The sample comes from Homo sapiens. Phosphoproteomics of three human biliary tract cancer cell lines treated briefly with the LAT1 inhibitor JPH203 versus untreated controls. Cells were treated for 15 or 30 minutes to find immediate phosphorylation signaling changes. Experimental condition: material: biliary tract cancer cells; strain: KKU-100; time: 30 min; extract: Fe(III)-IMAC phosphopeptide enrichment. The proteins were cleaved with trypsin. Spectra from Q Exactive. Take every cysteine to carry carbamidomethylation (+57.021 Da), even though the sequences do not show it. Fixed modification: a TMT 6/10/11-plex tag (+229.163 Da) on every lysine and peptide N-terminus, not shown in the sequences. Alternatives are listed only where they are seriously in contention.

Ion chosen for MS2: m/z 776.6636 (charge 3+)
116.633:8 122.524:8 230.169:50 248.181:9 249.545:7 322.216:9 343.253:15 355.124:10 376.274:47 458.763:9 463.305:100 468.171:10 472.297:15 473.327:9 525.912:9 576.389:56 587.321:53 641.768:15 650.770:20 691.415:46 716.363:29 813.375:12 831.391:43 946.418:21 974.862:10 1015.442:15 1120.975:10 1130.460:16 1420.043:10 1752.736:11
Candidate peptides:
#1 LEDEDDS(ph)DS(ph)ELDLSK, very strong, 99%
Modified residues: phosphorylation on S7 and phosphorylation on S9
Elemental formula: C84[13C]8H150N18[15N]2O45P2
Precursor error: -2.5 ppm
Explained intensity: 77%
Bond coverage: 10 of 14
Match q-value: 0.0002
Source protein: Chromodomain-helicase-DNA-binding protein 8 (CHD8, Q9HCK8)
Position in protein: 2063-2077
Order taken from the database: S7-L11
Peaks accounted for:
230.169 tag ion
343.253 b1
376.274 y1
458.763 y6-NH3++
463.305 y2
472.297 b2
576.389 y3
587.321 b3
691.415 y4
716.363 b4
813.375 b5-H2O
831.391 b5
946.418 b6
1015.442 b7-H3PO4
1130.460 b8-H3PO4